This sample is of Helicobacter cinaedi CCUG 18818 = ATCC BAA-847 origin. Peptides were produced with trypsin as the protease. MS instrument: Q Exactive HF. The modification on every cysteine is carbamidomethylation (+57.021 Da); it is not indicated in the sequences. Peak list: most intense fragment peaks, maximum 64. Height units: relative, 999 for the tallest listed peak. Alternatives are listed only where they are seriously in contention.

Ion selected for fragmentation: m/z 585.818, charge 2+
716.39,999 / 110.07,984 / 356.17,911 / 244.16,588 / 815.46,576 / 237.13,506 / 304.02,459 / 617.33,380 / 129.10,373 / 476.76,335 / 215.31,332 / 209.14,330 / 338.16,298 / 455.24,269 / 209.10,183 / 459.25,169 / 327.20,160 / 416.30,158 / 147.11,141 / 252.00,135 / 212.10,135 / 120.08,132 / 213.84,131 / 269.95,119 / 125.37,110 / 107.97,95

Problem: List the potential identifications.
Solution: FAHVVSANTPK
Posterior probability: 99%

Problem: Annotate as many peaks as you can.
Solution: {"716.39": "y7+", "110.07": "immonium H", "356.17": "b3+", "244.16": "y2+", "815.46": "y8+", "237.13": "int(HV)", "617.33": "y6+", "129.10": "y1-H2O+", "476.76": "y9++", "209.14": "int(HV-CO)", "338.16": "b3-H2O+", "455.24": "b4+", "209.10": "int(AH)", "459.25": "y4+", "327.20": "y3-H2O+", "147.11": "y1+", "120.08": "immonium F"}

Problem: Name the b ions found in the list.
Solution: b3 and b4.

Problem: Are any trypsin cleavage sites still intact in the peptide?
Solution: Zero.

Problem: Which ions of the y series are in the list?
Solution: y1, y2, y4, y6, y7, y8 and y9.

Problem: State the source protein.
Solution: C4-dicarboxylate-binding periplasmic protein (HCBAA847_1063, A0AAI8MML4), residues 35 to 45; the same sequence is also encoded elsewhere (other genes: 1).